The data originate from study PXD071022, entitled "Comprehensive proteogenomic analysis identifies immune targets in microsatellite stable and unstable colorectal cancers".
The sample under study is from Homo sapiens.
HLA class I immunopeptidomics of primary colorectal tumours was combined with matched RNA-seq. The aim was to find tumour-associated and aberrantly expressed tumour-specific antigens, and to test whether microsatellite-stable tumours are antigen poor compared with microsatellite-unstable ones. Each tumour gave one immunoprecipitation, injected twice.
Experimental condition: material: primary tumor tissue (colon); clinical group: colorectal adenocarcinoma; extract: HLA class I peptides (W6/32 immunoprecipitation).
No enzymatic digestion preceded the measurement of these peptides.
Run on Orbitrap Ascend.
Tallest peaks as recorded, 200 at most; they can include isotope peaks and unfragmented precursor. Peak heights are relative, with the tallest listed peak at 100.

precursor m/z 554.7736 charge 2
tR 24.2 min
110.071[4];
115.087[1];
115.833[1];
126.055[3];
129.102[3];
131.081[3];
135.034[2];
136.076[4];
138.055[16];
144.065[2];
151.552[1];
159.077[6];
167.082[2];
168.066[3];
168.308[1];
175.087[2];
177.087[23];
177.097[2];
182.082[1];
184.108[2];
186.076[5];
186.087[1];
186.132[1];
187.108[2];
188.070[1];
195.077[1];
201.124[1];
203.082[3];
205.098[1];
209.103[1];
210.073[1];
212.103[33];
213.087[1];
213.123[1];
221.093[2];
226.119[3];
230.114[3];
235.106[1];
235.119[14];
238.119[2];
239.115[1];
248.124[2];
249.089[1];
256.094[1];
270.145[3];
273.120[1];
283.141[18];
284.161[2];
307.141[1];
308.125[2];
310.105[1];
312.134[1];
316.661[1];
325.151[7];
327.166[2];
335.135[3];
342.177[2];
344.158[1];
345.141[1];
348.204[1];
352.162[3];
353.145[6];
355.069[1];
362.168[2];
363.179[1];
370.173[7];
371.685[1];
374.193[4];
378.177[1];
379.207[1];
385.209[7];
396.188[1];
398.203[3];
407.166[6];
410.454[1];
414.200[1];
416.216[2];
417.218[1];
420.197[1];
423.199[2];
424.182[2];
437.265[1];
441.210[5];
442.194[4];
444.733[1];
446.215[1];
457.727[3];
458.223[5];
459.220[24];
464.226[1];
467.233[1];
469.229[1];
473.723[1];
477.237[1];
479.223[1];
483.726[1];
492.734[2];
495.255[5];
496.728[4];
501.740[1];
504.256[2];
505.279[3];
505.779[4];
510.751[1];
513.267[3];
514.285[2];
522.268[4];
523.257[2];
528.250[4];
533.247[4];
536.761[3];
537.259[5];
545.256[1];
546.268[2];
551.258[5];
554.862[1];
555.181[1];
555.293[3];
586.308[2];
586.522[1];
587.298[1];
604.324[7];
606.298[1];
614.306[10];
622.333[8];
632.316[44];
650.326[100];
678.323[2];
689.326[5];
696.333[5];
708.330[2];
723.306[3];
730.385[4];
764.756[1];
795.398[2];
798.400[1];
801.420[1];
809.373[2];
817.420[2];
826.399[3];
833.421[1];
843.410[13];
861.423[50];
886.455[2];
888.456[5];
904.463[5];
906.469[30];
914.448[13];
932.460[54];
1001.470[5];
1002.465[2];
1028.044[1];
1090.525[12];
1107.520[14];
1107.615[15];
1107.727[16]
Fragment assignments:
  177.087 y2 +SA
  248.124 y3 +A
  362.168 y4 +N
  459.220 y5 +P
  235.119 b2 +HP
  363.179 b3 +Q
  464.226 b4 +T
  551.258 b5 +S
  650.326 b6 +V
  374.193 b7++ +P
  861.423 b8 +N
  932.460 b9 +A
  159.077 y2-H2O
  230.114 y3-H2O
  344.158 y4-H2O
  345.141 y4-NH3
  441.210 y5-H2O
  442.194 y5-NH3
  446.215 b4-H2O
  533.247 b5-H2O
  632.316 b6-H2O
  316.661 b6-H2O++
  843.410 b8-H2O
  914.448 b9-H2O
  457.727 b9-H2O++
  458.223 b9-NH3++
  501.740 b10-NH3++
  622.333 a6
  904.463 a9
  184.108 int. PN-CO
  186.087 int. NA
  187.108 int. SV
  212.103 int. PN
  226.119 int. PQ
  273.120 int. NAS
  283.141 int. PNA
  284.161 int. SVP
  327.166 int. PQT
  370.173 int. PNAS
  385.209 int. TSVP
  398.203 int. SVPN
  414.200 int. PQTS
  416.216 int. QTSV
  513.267 int. PQTSV
  110.071 immonium H
  417.218 int. QTSV iso1
Putative IDs:
#1 HPQTSVPNASA, 99%
Theoretical neutral mass: 1107.5309 Da; Precursor error: +1.6 ppm; Backbone bonds with an ion: 8 of 10; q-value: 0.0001; Protein: CREB-regulated transcription coactivator 3 (CRTC3, Q6UUV7); Protein's organism: Homo sapiens; Observed mass: 1107.533 Da; Residues the ladder does not order: H1-P2, S10-A11